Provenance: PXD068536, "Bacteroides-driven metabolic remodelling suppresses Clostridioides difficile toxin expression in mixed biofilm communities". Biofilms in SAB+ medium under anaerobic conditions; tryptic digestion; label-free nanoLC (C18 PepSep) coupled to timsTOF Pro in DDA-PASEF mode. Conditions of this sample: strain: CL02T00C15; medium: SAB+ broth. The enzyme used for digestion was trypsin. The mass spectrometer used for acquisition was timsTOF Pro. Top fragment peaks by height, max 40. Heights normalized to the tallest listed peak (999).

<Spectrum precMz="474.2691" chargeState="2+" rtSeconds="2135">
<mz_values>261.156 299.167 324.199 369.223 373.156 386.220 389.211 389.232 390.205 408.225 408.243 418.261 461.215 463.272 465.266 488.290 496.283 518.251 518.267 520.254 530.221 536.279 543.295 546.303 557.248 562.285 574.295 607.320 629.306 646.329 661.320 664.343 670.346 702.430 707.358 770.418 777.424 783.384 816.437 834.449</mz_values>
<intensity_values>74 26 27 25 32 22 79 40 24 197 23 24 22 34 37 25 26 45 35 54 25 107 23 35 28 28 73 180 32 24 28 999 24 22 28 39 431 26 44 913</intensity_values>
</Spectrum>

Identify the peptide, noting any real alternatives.
IGLGAQFGGK (prob. 99%)

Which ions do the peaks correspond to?
261.156 y3; 408.225 y4; 536.279 y5; 607.320 y6; 664.343 y7; 777.424 y8; 389.211 y8²⁺; 834.449 y9; 465.266 prec-H2O²⁺

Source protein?
Fumarate hydratase class I (FSA04_08550, A0A5C6L9Y1), residues 283 to 292 (not unique: other genes encoding it, 1).